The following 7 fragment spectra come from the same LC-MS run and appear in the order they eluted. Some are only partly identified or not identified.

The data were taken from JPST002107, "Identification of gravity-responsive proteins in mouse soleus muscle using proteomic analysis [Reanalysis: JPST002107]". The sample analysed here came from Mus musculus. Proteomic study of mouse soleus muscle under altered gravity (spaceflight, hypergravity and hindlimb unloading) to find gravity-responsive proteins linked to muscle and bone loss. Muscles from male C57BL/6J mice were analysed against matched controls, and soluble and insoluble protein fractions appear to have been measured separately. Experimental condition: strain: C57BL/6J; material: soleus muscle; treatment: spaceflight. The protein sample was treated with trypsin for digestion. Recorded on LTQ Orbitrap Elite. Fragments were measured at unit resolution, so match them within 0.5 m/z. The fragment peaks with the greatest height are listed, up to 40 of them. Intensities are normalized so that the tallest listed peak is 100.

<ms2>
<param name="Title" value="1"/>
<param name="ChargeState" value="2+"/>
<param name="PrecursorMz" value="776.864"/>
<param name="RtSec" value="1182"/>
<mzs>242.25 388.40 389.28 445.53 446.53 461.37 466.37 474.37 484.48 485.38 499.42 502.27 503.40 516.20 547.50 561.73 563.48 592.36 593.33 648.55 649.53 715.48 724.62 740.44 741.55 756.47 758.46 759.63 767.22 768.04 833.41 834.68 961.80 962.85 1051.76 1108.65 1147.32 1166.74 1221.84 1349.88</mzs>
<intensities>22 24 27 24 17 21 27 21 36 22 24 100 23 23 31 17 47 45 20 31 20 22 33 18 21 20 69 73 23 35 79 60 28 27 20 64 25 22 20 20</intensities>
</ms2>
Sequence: SEEDMKGSEDLK[Carbamidomethyl]K [unlikely] / SEEDMKGSE[Carbamidomethyl]DLKK [unlikely] / SEEDMKGSEDLKK[Carbamidomethyl] [unlikely]
The fragments leave the site open.
Fragment annotation (first sequence): 445.53 [y3 +LK[Carbamidomethyl]K], 833.41 [y7], 961.80 [y8 +K], 461.37 [b4], 592.36 [b5 +M], 1108.65 [b10], 1221.84 [b11 +L], 768.04 [parent-H2O++], 593.33 [b5 isotope]

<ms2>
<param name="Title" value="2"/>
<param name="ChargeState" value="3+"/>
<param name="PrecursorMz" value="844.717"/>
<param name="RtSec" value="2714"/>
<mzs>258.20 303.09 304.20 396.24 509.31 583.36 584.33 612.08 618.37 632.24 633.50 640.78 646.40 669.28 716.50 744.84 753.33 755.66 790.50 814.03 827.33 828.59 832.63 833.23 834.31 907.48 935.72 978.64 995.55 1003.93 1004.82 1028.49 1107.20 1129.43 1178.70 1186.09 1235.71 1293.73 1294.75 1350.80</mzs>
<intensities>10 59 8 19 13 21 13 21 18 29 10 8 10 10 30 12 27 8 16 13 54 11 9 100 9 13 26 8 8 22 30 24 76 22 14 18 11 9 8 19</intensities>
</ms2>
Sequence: QFHLHWGSSD[Carbamidomethyl]DHGSEHTVDGVK [unlikely] / QFHLHWGSSDDH[Carbamidomethyl]GSEHTVDGVK [unlikely] / QFHLHWGSSDD[Carbamidomethyl]HGSEHTVDGVK [unlikely]
The fragments leave the site open.
Fragment annotation (first sequence): 303.09 [y3 +GVK], 618.37 [y6 +TVD], 1028.49 [y10], 583.36 [y11++ +H], 640.78 [y12++ +D], 814.03 [y15++ +SSD[Carbamidomethyl]], 935.72 [y17++ +WG], 1003.93 [y18++ +H], 1129.43 [y20++ +HL], 258.20 [b2-H2O], 396.24 [b3-NH3], 509.31 [b4-NH3], 646.40 [b5-NH3]

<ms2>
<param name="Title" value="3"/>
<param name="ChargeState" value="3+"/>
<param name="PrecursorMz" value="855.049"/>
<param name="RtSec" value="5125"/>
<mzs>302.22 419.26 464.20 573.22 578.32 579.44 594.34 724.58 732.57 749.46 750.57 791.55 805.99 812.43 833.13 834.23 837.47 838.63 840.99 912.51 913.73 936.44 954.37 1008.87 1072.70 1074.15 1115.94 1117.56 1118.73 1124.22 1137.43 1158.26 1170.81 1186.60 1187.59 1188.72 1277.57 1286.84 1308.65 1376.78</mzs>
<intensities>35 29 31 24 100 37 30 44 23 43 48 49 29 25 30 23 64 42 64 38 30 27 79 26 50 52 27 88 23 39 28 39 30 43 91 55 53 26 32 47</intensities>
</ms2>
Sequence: FTAVEDQYYC[Carbamidomethyl]VDC[Carbamidomethyl]YK[Carbamyl]NFVAK [probable]
Fragment annotation: 464.20 [y4], 578.32 [y5 +N], 749.46 [y6 +K[Carbamyl]], 912.51 [y7 +Y], 1072.70 [y8 +C[Carbamidomethyl]], 1187.59 [y9 +D], 594.34 [y9++], 1286.84 [y10 +V], 1008.87 [y15++], 1158.26 [y18++ +AVE], 419.26 [b4], 954.37 [b8], 1117.56 [b9 +Y], 1277.57 [b10 +C[Carbamidomethyl]], 1124.22 [b17++], 302.22 [b3-H2O], 936.44 [b8-H2O], 579.44 [y5 isotope], 1118.73 [b9 isotope], 1188.72 [y9 isotope]

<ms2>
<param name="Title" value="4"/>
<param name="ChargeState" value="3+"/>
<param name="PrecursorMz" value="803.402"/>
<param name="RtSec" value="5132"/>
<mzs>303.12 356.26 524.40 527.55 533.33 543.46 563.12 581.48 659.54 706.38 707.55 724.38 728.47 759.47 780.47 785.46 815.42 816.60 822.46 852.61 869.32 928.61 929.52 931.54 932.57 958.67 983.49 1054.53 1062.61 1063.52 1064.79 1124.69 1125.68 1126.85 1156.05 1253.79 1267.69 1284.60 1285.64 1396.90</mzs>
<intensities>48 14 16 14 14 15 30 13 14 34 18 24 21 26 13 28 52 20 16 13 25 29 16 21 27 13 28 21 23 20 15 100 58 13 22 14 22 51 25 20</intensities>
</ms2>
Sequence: [Carbamyl]-RLETYYNATEPVISFYDKR [likely]
Fragment annotation: 303.12 [y2 +KR], 581.48 [y4 +YD], 728.47 [y5 +F], 815.42 [y6 +S], 928.61 [y7 +I], 1124.69 [y9 +PV], 563.12 [y9++], 1253.79 [y10 +E], 543.46 [b4], 706.38 [b5 +Y], 869.32 [b6 +Y], 983.49 [b7 +N], 1054.53 [b8 +A], 1284.60 [b10 +TE], 707.55 [b5 isotope], 816.60 [y6 isotope], 929.52 [y7 isotope], 1125.68 [y9 isotope], 1285.64 [b10 isotope]

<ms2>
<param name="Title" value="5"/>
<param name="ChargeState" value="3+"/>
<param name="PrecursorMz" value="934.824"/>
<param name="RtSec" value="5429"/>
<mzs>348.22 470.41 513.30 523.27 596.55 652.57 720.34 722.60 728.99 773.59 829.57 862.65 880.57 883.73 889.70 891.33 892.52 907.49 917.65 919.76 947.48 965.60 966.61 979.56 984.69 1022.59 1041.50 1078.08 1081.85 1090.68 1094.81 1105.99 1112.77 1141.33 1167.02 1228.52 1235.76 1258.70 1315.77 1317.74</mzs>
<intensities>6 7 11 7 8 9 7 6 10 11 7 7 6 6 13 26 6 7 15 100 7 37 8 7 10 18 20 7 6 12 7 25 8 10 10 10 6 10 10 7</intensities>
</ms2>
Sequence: no reliable match

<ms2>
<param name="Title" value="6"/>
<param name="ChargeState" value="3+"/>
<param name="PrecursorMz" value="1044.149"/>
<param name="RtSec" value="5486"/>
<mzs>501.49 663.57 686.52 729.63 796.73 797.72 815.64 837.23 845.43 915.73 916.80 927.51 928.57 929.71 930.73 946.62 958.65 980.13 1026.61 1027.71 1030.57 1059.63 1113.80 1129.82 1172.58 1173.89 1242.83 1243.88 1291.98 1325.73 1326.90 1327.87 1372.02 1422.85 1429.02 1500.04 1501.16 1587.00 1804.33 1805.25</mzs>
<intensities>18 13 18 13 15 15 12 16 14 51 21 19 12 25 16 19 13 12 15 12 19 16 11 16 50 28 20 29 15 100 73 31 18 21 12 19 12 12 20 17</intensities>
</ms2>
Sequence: MKEEEVEALLAGQEDSNGC[Carbamidomethyl]INYE[Carbamidomethyl]AFVK [unlikely]
Fragment annotation: 927.51 [y7], 686.52 [y11++], 915.73 [y15++], 980.13 [y17++ +AG], 1242.83 [y22++], 946.62 [b8], 1059.63 [b9 +L], 1172.58 [b10 +L], 1243.88 [b11 +A], 1429.02 [b13 +GQ], 837.23 [b15++ +ED], 501.49 [b4-NH3], 1372.02 [y24++ or y11], 928.57 [y7 isotope]

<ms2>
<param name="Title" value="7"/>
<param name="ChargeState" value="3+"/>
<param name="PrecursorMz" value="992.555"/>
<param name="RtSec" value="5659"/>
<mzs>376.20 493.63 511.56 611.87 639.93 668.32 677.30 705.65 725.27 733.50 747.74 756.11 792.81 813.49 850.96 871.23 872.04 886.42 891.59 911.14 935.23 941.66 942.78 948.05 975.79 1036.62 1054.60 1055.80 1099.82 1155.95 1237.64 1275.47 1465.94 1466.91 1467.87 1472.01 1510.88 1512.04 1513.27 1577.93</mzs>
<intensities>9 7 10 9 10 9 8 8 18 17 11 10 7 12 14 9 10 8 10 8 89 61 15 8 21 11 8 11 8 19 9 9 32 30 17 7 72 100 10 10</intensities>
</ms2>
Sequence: [Carbamidomethyl]-VLVAQHDAYKGLLPEELTPLILETQK [unlikely] / VLVAQH[Carbamidomethyl]DAYKGLLPEELTPLILETQK [unlikely]
The fragments leave the site open.
Fragment annotation (first sequence): 376.20 [y3 +TQK], 941.66 [y8], 1155.95 [y10 +LT], 1510.88 [y13 +PEE], 756.11 [y13++], 891.59 [b8], 1054.60 [b9 +Y], 677.30 [b12++ +KGL], 1465.94 [b13 +L], 733.50 [b13++], 911.14 [b16++ +PEE], 1036.62 [b9-H2O], 705.65 [b6 or b19-H2O+++], 942.78 [y8 isotope], 1466.91 [b13 isotope]